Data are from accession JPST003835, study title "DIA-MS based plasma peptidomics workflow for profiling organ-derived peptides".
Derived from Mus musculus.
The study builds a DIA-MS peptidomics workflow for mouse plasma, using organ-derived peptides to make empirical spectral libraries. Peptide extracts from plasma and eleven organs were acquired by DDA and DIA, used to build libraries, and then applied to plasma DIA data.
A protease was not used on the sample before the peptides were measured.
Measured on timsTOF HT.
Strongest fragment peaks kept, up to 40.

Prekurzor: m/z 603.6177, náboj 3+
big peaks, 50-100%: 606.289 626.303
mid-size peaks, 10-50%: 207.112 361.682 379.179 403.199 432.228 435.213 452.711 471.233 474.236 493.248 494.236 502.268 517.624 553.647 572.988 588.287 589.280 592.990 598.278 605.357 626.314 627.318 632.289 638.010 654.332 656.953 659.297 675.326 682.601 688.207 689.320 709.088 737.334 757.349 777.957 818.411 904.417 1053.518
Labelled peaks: 432.23 = y3+ +YLH, 626.30 = y5+ +GH, 757.35 = y6+ +M, 379.18 = y6++, 904.42 = y7+ +F, 452.71 = y7++, 659.30 = y11++, 606.29 = b5+, 689.32 = b12++, 494.24 = y8-H2O++, 474.24 = b4-H2O+, 588.29 = b5-H2O+, 207.11 = a2+, 471.23 = int. GHYL
Possible peptides:
* SFKENPTTFMGHYLH [90%]
PTMs: none | Chemical formula: C83H117N21O23S | Calculated monoisotopic mass: 1807.8352 Da | Precursor mass error: -2.2 ppm | Intensity explained: 51% | Bonds covered: 6 of 14 | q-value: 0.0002 | Taxon: Mus musculus